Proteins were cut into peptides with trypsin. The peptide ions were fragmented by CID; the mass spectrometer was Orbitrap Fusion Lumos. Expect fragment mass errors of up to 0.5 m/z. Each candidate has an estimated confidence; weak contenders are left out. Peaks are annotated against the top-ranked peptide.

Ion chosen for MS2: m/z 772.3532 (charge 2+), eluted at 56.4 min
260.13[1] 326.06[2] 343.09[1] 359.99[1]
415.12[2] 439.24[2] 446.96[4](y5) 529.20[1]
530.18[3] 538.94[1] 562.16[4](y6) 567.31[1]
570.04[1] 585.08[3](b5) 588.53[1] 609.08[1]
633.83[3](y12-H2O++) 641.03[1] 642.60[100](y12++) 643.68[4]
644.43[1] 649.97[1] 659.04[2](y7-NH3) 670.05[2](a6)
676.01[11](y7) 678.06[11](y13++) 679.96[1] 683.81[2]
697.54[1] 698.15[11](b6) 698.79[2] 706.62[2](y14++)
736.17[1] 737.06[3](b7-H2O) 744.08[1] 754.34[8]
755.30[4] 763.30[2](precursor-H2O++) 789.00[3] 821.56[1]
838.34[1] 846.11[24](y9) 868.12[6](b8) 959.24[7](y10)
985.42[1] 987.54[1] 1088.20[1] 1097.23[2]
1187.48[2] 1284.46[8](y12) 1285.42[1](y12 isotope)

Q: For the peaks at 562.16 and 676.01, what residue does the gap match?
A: Delta = 113.85; match: asparagine (N) (residue mass 114.04).

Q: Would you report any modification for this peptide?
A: Yes, it bears N-ethylmaleimide on C5.

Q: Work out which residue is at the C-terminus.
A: R, arginine.

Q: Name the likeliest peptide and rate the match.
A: {"MGAPC(+125.05)IGINDSGGAR": "secure, 99%"}

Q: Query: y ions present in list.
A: y5, y6, y7, y9, y10, y12, y13 and y14.

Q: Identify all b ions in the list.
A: b5, b6 and b8.

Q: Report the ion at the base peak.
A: The ion at m/z 642.60 is y12++, corresponding to the last 12 residues (PCIGINDSGGAR), charge 2+.